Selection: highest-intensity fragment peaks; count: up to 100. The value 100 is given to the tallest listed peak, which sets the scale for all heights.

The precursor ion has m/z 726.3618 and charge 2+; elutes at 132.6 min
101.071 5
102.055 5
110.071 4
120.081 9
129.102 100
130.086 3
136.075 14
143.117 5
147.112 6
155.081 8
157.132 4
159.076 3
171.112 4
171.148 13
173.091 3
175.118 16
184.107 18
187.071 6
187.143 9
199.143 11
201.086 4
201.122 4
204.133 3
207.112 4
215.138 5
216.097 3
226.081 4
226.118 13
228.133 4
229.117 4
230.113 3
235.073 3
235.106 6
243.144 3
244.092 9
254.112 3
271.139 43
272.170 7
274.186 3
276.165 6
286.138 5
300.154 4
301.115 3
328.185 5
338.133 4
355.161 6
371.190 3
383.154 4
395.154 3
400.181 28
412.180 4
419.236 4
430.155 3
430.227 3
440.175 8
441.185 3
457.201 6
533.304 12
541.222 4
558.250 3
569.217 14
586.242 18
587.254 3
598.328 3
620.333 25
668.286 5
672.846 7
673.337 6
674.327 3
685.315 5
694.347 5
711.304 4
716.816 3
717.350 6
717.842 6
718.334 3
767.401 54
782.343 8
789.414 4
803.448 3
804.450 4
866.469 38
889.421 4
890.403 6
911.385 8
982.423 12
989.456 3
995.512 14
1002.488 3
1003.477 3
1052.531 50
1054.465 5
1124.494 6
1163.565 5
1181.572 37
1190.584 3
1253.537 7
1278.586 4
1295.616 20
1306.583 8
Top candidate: (+57.02)-VNEGEVFSGSITR (low, 40%); something else (low, 60%)
Precursor neutral mass: 1450.709 Da
What each peak is: 102.055 (imm(E)) | 120.081 (imm(F)) | 129.102 (a1) | 159.076 (internal EG-CO) | 175.118 (y1) | 187.071 (internal EG) | 187.143 (internal IT-CO) | 201.122 (internal SI) | 207.112 (internal FS-CO) | 215.138 (internal IT) | 216.097 (internal NE-CO) | 226.081 (internal NE-H2O) | 229.117 (internal EV) | 235.106 (internal FS) | 243.144 (a2) | 244.092 (internal NE) | 254.112 (b2-NH3) | 271.139 (b2) | 276.165 (y2) | 286.138 (internal GEV) | 301.115 (internal NEG) | 383.154 (b3-NH3) | 400.181 (b3) | 430.155 (internal NEGE) | 440.175 (b4-NH3) | 457.201 (b4) | 533.304 (y5) | 558.250 (a5) | 569.217 (b5-NH3) | 586.242 (b5) | 620.333 (y6) | 668.286 (b6-NH3) | 685.315 (b6) | 717.350 (precursor-H2O(2+)) | 717.842 (precursor-NH3(2+)) | 767.401 (y7) | 866.469 (y8) | 995.512 (y9) | 1052.531 (y10) | 1163.565 (y11-H2O) | 1181.572 (y11) | 1278.586 (y12-NH3) | 1295.616 (y12)

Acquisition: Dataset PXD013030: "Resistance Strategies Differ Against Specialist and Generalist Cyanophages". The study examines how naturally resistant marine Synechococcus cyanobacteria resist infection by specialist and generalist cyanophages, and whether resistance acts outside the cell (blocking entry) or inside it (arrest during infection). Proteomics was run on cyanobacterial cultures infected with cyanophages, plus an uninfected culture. Experimental condition: organism: Synechococcus; treatment: cyanophage infection. The proteins were cleaved with trypsin. Fragmentation was carried out by HCD, with Q Exactive as the instrument.